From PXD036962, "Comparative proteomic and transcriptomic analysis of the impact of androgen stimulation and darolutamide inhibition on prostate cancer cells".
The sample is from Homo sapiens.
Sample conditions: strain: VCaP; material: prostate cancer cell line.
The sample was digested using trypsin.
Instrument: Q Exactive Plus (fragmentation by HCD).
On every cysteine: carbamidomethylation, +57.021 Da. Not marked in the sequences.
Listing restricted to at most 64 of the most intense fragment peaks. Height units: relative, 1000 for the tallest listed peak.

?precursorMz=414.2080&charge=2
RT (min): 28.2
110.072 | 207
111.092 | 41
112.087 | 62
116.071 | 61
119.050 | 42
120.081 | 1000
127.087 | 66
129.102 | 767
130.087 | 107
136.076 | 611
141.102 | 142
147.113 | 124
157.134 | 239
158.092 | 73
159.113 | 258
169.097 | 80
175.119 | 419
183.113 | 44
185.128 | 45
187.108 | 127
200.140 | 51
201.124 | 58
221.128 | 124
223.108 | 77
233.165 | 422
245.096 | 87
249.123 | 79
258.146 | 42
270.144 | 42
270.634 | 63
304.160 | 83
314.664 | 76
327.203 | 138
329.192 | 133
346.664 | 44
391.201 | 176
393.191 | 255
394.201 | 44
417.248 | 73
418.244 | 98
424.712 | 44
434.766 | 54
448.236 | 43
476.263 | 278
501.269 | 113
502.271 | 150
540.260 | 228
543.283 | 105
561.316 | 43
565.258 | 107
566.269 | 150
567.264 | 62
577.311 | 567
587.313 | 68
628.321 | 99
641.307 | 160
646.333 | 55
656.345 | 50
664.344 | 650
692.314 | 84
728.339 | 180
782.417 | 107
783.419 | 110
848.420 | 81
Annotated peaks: immonium R-NH3 (112.087), immonium F (120.081), y1-NH3 (158.092), a2 (159.113), b2-H2O (169.097), y1 (175.119), b2 (187.108), b3-H2O (270.144), y4²⁺ (270.634), y3-CH4SO (329.192), y3 (393.191), y4-CH4SO (476.263), y4 (540.260), y5-CH4SO (577.311), y5 (641.307), y6-CH4SO (664.344), y6 (728.339)
Sequences that fit: {"VSTFAM[+15.9949]R": "99%"}
Modified residues: oxidation on M6 | Elemental formula: C35H58N10O11S | Calculated monoisotopic mass: 826.4007 Da | Bonds covered: 5 of 6 | Protein: Acyl-coenzyme A thioesterase MBLAC2 (MBLAC2, Q68D91) | Organism: Homo sapiens | Order not shown by the fragments: A5-M6